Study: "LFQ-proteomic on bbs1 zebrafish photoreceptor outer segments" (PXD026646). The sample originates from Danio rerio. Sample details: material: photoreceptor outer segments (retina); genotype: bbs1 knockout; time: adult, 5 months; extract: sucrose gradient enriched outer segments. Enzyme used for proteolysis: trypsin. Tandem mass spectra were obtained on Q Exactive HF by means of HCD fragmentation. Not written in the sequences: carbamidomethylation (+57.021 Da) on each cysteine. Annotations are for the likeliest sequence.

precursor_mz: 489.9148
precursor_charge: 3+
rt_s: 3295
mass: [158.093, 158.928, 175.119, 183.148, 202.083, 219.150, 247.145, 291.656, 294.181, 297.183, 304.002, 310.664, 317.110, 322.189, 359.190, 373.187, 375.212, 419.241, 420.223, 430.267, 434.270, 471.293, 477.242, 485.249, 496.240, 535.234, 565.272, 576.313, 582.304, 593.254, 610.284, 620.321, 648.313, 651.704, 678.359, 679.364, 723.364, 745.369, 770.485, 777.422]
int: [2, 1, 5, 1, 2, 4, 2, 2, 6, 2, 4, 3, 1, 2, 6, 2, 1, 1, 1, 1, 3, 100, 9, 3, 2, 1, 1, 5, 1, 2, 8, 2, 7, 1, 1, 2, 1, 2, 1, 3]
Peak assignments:
294.181	y2
496.240	y4
610.284	y5
723.364	y6
322.189	b3
485.249	b4
648.313	b5
745.369	b6
373.187	b6^2
593.254	y5-NH3
565.272	y9-NH3^2
620.321	a5
Suggested sequence: LAHYYPINSDFK
Confidence: 99%
Mods: none; Theoretical neutral mass: 1466.7194 Da; Mass error: +2.1 ppm; Cleavages seen: 7 of 11; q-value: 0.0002; Source protein: Solute carrier family 4 member 4a isoform X1 (slc4a4a, A0AC58JKC2); Residues: 678-689; Taxon: Danio rerio; Residues the ladder does not order: L1-H3, S9-D10, F11-K12